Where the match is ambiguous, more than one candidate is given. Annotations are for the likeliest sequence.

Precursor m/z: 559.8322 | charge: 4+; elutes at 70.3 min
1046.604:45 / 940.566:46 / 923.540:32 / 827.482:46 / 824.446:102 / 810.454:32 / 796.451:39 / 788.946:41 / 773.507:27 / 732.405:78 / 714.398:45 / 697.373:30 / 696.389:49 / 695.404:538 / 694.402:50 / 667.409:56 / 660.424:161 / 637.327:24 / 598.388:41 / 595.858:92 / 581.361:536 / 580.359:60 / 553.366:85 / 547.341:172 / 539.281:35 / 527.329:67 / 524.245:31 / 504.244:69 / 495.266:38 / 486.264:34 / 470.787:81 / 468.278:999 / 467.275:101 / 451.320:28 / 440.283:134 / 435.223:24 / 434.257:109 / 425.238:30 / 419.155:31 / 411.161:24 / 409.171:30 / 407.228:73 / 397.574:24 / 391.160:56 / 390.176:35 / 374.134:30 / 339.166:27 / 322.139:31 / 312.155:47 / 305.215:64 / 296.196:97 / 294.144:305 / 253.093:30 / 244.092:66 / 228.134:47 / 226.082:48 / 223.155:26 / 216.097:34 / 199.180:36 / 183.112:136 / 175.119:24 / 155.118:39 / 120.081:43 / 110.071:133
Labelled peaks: 110.071 [immonium H] | 175.119 [y1] | 216.097 [internal-TGG] | 305.215 [whole tag] | 397.574 [y11 3+] | 411.161 [internal-SADH] | 434.257 [b1] | 470.787 [y9 2+] | 527.329 [y10 2+] | 547.341 [b2] | 595.858 [y11 2+] | 660.424 [b3] | 696.389 [y7-H2O] | 697.373 [y7-NH3] | 714.398 [y7] | 732.405 [y14 2+] | 773.507 [b4] | 788.946 [y15 2+] | 810.454 [y8-NH3] | 827.482 [y8] | 923.540 [y9-NH3] | 940.566 [y9] | 1046.604 [b7]
Hits: {"(tmtpro)-EILLSADHIIIATGGRPR": "99%"}
Modified residues: a TMTpro tag on the N-terminus
Share of listed intensity explained: 25%
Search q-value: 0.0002
From protein: Thioredoxin reductase 2, mitochondrial (TXNRD2, Q9NNW7)
Residues: 176-193
Organism: Homo sapiens
Observed mass: 2235.300 Da

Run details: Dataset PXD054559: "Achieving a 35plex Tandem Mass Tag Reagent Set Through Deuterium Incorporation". The sample was taken from Homo sapiens. The peptides come from proteins digested with trypsin. Peptide fragmentation: HCD.